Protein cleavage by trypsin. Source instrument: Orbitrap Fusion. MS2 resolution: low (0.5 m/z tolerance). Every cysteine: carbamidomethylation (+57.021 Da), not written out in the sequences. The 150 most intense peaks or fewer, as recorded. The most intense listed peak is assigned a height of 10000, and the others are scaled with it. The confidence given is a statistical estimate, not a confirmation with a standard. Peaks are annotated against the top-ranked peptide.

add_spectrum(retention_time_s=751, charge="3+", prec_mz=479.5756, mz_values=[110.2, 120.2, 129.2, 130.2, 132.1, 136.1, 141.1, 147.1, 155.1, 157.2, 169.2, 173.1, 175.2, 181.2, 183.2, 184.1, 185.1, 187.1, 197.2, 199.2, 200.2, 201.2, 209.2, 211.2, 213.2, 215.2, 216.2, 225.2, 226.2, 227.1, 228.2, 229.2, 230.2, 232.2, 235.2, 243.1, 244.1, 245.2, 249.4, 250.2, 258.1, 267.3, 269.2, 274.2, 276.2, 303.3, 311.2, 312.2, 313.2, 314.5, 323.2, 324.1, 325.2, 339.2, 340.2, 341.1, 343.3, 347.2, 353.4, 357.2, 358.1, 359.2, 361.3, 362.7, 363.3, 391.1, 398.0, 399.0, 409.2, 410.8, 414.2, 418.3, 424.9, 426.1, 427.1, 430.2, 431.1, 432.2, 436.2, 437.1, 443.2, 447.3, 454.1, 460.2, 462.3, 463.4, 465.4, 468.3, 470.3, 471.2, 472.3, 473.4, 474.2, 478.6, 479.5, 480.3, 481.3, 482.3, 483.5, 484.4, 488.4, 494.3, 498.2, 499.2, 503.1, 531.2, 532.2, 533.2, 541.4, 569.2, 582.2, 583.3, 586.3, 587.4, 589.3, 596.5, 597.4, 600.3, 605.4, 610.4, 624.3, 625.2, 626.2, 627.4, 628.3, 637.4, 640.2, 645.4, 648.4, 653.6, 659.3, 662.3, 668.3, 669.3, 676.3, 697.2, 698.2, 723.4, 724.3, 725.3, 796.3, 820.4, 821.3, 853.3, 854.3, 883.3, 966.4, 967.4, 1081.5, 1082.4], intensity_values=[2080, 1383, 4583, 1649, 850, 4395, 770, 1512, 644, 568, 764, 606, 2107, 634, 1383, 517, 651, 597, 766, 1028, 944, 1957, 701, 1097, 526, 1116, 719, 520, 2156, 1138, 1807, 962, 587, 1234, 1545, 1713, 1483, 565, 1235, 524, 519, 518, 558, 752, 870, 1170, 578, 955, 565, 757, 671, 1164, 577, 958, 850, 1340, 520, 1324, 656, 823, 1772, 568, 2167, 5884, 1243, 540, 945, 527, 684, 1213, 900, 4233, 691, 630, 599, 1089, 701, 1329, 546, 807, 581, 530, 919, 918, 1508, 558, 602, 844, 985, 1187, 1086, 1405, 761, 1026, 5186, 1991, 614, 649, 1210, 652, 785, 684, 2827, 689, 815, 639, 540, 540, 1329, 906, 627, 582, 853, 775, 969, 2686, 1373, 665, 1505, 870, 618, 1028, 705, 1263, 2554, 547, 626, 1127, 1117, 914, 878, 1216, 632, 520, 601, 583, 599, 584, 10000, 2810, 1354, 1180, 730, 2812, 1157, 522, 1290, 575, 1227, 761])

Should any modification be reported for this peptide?
No modification to report.

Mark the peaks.
175.2 -> y1 +R, 274.2 -> y2 +V, 361.3 -> y3 +S, 498.2 -> y4 +H, 627.4 -> y5 +E, 724.3 -> y6 +P, 362.7 -> y6 2+, 853.3 -> y7 +E, 966.4 -> y8 +I, 1081.5 -> y9 +D, 541.4 -> y9 2+, 605.4 -> y10 2+ +Q, 662.3 -> y11 2+ +N, 228.2 -> b2 +IN, 471.2 -> b4 +QD, 357.2 -> b6 2+ +IE, 470.3 -> b8 2+ +PE, 418.3 -> y7-H2O 2+, 339.2 -> b3-NH3, 110.2 -> immonium H, 499.2 -> y4 isotope, 725.3 -> y6 isotope, 854.3 -> y7 isotope, 967.4 -> y8 isotope, 1082.4 -> y9 isotope

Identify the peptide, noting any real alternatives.
INQDIEPEHSVR
How sure: very strong
Alternative assignments: none